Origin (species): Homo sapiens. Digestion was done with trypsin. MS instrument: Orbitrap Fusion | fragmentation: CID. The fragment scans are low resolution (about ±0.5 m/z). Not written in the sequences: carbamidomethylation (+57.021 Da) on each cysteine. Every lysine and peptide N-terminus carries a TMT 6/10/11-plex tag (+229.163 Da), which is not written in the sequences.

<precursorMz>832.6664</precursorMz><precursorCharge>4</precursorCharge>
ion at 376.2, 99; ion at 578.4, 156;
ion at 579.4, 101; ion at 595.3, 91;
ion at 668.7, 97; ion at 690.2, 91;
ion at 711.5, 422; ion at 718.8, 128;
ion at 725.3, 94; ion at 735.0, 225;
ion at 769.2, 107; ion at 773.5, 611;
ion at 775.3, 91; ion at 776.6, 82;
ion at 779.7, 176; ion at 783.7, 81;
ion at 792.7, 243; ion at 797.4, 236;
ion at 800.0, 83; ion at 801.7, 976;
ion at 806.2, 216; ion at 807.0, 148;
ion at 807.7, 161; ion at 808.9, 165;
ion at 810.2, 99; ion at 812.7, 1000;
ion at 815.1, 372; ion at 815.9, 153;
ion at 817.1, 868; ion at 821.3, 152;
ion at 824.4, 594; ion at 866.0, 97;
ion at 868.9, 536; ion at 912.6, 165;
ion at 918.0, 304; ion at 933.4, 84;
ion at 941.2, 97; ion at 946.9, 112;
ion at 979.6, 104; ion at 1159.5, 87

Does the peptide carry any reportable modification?
Yes. Modification entry: oxidation on M20.

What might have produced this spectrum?
LHDNPLTDENKEHEADTANM(+15.99)SDK [firm]

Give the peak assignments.
y(1)	376.2
y(3)	578.4
y(4)	725.3
b(3)	595.3
b(12)++	933.4
b(14)+++	711.5
b(15)+++	735.0
b(16)++	1159.5
b(16)+++	773.5
b(11)++ or b(19)+++	868.9

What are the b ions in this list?
b3, b12, b14, b15 and b16.

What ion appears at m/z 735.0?
You are looking at b(15)+++ at m/z 735.0, which corresponds to the first 15 residues (LHDNPLTDENKEHEA), charge 3+.